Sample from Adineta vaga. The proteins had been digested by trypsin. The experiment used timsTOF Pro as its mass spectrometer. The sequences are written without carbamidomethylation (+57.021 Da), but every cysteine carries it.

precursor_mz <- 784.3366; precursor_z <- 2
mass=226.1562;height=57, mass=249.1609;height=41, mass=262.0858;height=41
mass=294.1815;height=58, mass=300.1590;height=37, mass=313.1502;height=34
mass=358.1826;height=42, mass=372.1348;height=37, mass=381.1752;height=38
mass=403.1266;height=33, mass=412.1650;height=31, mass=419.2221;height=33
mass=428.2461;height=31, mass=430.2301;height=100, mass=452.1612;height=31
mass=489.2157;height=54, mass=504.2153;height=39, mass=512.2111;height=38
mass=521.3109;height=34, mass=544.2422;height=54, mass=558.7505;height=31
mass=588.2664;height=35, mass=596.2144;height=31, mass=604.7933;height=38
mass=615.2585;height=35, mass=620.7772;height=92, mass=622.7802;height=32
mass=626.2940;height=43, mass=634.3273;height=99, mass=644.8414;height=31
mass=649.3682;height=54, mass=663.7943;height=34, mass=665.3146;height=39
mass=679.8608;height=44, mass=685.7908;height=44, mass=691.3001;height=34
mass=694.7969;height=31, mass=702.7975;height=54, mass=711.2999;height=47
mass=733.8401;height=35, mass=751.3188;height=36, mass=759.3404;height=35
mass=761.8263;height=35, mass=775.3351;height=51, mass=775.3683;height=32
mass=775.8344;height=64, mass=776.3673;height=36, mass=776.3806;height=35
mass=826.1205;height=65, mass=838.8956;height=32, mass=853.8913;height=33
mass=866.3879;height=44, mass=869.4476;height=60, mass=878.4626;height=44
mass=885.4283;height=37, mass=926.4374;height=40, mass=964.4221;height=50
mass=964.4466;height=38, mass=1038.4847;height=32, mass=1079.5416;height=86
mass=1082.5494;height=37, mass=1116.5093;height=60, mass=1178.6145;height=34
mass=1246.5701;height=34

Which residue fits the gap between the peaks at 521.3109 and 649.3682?
Gap 128.0573: glutamine (Q), residue mass 128.0586.

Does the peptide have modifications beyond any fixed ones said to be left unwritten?
The answer is no.

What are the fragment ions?
y2 +FK 294.1815
y4 +NL 521.3109
y5 +Q 649.3682
y7 +GY 869.4476
y9 +SC 1116.5093
y9++ 558.7505
y10++ +Q 622.7802
y11++ +C 702.7975
b3 +YCQ 452.1612
p-H2O++ 775.3351
p-NH3++ 775.8344

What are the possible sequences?
YCQSCGYQNLFK, 0.99

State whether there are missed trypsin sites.
Missed sites: 0.

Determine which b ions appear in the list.
b3.

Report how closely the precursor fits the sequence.
Taking 784.3370 as the calculated m/z, the error equals -0.6 ppm.